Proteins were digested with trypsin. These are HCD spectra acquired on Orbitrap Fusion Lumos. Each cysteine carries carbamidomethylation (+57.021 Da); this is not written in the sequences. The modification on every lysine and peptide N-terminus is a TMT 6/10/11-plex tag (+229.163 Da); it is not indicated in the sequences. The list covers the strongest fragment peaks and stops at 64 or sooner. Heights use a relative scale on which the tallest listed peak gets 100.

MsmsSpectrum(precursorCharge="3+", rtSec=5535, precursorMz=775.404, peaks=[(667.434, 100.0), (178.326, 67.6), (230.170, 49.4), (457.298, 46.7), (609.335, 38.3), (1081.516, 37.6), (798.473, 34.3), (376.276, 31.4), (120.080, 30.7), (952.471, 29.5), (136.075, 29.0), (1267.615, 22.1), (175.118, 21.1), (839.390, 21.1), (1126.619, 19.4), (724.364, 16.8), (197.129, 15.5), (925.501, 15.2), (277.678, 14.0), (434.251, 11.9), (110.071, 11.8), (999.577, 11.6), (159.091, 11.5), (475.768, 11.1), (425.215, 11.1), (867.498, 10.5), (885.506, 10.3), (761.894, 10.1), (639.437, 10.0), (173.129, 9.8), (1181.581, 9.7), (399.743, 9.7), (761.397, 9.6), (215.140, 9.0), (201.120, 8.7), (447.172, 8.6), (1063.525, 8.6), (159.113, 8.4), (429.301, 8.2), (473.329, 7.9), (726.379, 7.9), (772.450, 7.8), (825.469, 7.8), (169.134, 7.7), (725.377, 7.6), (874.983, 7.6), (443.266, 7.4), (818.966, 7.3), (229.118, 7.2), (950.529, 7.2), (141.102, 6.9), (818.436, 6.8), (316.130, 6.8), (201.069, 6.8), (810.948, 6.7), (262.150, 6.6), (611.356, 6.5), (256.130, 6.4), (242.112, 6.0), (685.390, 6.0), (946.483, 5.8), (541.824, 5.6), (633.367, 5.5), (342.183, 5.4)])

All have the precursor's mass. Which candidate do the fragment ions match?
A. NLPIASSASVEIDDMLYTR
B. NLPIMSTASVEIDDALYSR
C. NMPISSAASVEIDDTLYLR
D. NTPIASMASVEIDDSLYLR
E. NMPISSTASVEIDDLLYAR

The answer is B. The b and y ion matches total 4 for A, 13 for B, 2 for C, 1 for D and 2 for E.

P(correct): 0.99
What each peak is: 175.118: y1 | 262.150: y2 | 425.215: y3 | 609.335: y5 | 724.364: y6 | 839.390: y7 | 952.471: y8 | 1081.516: y9 | 1267.615: y11 | 457.298: b2 | 667.434: b4 | 798.473: b5 | 885.506: b6 | 867.498: b6-H2O | 1126.619: b9-H2O | 429.301: a2 | 639.437: a4 | 229.118: internal VE | 342.183: internal PIM | 136.075: Imm-Y | 230.170: whole tag